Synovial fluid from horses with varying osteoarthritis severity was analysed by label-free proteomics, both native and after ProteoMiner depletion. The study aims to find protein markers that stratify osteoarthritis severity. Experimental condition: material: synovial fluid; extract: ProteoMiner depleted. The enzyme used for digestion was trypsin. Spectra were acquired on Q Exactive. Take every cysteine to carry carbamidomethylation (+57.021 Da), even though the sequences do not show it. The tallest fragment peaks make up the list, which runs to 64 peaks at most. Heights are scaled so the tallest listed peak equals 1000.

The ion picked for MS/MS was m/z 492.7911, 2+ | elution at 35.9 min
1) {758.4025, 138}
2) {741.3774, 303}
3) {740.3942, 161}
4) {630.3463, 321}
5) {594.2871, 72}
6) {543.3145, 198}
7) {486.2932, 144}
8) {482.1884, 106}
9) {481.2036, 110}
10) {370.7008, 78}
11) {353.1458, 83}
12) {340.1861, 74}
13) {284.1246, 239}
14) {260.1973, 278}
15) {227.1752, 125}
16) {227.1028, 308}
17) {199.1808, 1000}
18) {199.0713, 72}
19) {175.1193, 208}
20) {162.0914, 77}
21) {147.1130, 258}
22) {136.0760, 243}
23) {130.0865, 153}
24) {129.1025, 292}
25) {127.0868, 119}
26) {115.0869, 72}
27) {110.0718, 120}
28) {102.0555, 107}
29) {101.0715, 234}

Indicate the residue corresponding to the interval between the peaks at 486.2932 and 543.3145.
The interval measures 57.0213 and matches glycine (G), residue mass 57.0215.

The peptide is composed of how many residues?
It contains 9 residues.

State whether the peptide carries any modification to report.
No, none.

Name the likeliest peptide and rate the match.
* LIQSGPELK - high

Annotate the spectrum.
y1 = 147.11 | y2 = 260.20 | y4 = 486.29 | y5 = 543.31 | y6 = 630.35 | y7 = 758.40 | b2 = 227.18 | y1-H2O = 129.10 | y1-NH3 = 130.09 | y7-H2O = 740.39 | y7-NH3 = 741.38 | y7-H2O++ = 370.70 | a2 = 199.18 | int PE = 227.10 | int GPE = 284.12 | int PEL = 340.19 | Imm-Q = 101.07 | Imm-E = 102.06